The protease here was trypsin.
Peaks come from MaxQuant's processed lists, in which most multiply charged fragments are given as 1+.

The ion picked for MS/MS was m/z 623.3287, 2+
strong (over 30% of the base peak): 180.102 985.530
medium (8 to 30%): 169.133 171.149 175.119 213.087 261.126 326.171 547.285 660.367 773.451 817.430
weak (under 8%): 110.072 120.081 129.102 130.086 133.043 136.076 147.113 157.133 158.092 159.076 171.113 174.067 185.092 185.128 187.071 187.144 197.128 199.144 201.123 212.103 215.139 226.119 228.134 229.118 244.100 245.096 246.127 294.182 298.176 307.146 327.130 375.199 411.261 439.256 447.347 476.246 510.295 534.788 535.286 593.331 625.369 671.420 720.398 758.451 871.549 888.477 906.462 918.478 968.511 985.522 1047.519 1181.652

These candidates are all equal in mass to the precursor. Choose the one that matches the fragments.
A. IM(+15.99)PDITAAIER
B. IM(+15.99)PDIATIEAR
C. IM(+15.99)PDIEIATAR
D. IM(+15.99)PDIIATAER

Result: D, IM(+15.99)PDIIATAER. b and y ions matched to peaks: 6 for A, 7 for B, 6 for C and 9 for D.

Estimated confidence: 99%
Interpreted peaks: 175.119 [y1] | 375.199 [y3] | 476.246 [y4] | 547.285 [y5] | 660.367 [y6] | 773.451 [y7] | 888.477 [y8] | 985.530 [y9] | 261.126 [b2] | 158.092 [y1-17] | 968.511 [y9-17] | 197.128 [b2-64] | 294.182 [b3-64] | 326.171 [PDI internal] | 439.256 [PDII internal] | 510.295 [PDIIA internal]